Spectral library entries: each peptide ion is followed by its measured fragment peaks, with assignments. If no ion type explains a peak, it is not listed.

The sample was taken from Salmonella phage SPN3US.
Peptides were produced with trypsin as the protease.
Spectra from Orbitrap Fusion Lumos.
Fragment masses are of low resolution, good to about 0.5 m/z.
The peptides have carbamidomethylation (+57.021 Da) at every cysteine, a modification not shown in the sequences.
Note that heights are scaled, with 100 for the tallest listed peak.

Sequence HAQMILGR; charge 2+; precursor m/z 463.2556
157.06 , 4 = y1-H2O
158.04 , 4 = y1-NH3
175.13 , 14 = y1
181.10 , 44 = a2
209.07 , 78 = b2
215.10 , 6 = y2-NH3
232.09 , 8 = y2
319.13 , 20 = b3-H2O
328.15 , 8 = y3-NH3
337.20 , 7 = b3
345.15 , 10 = y3
454.36 , 12 = precursor-H2O++
458.26 , 12 = y4
468.13 , 8 = b4
581.24 , 5 = b5
589.30 , 30 = y5
700.32 , 15 = y6-NH3
717.36 , 89 = y6
718.33 , 6 = y6 13C
771.40 , 3 = y7-NH3
788.38 , 100 = y7
789.32 , 9 = y7 13C
Confidence: near certain

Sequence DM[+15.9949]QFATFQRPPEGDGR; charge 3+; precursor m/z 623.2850
215.14 , 6 = y2-NH3
232.13 , 100 = y2
245.13 , 5 = b2-H2O
246.08 , 21 = b2-NH3
263.06 , 42 = b2
364.29 , 5 = y7++
391.13 , 21 = b3
392.13 , 7 = b3 13C
404.20 , 8 = y4
442.42 , 10 = y8++
506.57 , 14 = y9++
510.21 , 5 = a4
538.30 , 6 = b4
579.76 , 26 = y10++
630.66 , 56 = y11++
666.13 , 91 = y12++
727.44 , 32 = y7
728.46 , 11 = y7 13C
739.70 , 85 = y13++
803.34 , 32 = y14++
Confidence: near certain

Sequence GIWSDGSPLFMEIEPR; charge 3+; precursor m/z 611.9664
104.16 , 20 = imm M
120.18 , 99 = imm F
143.18 , 68 = a2
159.10 , 76 = imm W
171.21 , 38 = b2
175.14 , 24 = y1
201.18 , 18 = y3++
255.19 , 18 = y2-NH3
272.22 , 97 = y2
357.20 , 21 = b3
383.21 , 23 = y3-H2O
401.19 , 31 = y3
514.32 , 77 = y4
515.21 , 21 = y4 13C
541.28 , 15 = b5-H2O
566.38 , 22 = y9++
643.31 , 100 = y5
644.38 , 21 = y5 13C
685.24 , 20 = b7-H2O
703.25 , 16 = b7
774.31 , 85 = y6
775.35 , 16 = y6 13C
921.30 , 59 = y7
1131.47 , 25 = y9
Confidence: near certain